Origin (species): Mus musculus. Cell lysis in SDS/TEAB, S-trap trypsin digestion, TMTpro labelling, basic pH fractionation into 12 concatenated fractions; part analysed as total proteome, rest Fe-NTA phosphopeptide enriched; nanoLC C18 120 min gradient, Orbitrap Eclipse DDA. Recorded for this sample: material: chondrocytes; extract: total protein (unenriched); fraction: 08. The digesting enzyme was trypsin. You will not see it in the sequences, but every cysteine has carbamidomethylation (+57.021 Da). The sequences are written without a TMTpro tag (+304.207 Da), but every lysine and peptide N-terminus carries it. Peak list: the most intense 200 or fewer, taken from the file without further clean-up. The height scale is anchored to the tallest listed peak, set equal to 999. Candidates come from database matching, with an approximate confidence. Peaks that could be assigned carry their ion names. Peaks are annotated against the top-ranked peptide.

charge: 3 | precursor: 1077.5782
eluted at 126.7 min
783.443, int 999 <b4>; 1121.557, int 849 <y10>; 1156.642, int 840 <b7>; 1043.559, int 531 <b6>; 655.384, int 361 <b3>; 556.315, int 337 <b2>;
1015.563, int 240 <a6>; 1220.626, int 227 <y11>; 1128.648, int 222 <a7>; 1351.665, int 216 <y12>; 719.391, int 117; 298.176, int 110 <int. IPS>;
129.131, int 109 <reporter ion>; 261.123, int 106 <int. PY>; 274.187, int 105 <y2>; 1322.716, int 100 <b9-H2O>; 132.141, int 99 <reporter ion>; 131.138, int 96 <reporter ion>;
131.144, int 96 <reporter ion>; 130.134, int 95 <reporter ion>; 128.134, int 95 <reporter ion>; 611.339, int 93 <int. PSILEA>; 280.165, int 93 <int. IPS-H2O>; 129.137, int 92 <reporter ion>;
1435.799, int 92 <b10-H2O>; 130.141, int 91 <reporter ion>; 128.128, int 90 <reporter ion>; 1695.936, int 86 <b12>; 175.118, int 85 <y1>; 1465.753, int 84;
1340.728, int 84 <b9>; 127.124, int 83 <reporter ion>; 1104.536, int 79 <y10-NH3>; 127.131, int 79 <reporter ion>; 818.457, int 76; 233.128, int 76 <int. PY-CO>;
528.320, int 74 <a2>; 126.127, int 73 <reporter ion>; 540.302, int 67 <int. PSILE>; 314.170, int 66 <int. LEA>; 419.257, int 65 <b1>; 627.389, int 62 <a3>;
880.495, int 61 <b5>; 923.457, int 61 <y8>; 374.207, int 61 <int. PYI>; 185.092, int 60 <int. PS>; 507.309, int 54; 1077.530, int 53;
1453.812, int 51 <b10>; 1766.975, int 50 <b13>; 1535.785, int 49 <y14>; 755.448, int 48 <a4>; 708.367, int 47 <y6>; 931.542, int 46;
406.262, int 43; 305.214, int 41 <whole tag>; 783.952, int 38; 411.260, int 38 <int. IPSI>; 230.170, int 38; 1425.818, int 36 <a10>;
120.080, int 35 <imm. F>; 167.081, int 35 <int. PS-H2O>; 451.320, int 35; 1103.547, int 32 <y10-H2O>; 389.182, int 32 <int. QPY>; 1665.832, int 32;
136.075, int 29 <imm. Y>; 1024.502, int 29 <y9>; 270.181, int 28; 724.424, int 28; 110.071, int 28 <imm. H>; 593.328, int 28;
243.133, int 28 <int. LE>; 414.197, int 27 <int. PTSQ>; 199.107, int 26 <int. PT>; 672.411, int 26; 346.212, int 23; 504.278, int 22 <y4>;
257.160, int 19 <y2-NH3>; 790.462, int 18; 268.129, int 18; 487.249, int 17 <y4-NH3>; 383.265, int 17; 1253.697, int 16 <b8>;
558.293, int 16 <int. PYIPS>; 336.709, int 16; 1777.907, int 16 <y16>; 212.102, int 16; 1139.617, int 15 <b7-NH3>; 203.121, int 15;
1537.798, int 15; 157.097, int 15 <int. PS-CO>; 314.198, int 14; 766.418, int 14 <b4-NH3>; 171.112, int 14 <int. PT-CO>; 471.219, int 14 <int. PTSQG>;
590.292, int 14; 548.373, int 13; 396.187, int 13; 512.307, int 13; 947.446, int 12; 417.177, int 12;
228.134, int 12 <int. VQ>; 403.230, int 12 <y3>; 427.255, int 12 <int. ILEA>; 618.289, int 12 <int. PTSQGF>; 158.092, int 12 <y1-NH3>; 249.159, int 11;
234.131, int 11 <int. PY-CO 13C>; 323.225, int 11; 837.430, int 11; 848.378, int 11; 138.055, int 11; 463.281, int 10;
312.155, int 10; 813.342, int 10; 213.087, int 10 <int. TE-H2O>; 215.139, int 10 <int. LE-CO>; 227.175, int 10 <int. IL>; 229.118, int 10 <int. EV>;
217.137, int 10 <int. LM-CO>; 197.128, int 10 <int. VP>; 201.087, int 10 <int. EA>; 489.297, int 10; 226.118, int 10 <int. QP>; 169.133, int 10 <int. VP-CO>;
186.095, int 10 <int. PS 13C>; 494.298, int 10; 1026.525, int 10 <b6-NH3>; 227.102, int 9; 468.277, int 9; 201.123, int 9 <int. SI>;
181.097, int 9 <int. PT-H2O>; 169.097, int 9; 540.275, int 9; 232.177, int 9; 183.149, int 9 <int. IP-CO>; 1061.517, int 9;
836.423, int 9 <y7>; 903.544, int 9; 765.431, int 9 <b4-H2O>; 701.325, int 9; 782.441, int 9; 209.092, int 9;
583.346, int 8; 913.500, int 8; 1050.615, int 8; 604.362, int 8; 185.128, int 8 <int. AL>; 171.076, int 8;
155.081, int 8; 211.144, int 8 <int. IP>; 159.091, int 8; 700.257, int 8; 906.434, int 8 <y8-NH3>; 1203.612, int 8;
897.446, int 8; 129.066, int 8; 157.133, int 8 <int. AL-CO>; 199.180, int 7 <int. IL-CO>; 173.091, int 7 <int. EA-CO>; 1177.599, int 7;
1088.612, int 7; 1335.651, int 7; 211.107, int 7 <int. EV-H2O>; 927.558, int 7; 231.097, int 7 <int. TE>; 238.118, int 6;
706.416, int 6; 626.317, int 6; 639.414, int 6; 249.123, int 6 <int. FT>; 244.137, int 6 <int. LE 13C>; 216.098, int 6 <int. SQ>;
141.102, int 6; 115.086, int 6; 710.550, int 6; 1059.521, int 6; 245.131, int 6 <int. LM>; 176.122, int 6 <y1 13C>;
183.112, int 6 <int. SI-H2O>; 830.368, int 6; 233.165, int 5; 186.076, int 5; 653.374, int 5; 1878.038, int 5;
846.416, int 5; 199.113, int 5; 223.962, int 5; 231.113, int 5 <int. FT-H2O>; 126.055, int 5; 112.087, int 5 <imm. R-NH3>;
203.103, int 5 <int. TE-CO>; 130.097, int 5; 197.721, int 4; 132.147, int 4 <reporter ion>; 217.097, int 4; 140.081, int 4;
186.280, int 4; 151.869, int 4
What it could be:
  NHVQPYIPSILEALMVPTSQGFTEVR (99%)
PTMs: only the fixed ones; Elemental formula: C140[13C]7H233N35[15N]2O42S; Calculated monoisotopic mass: 3229.7130 Da; Precursor mass error: -0.1 ppm; Intensity explained: 86%; Cleavages seen: 23 of 25; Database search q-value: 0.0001; Protein match: Protein Niban 2 (Niban2, Q8R1F1); Location: 337-362; Organism: Mus musculus; Order taken from the database: L11-E12, G21-F22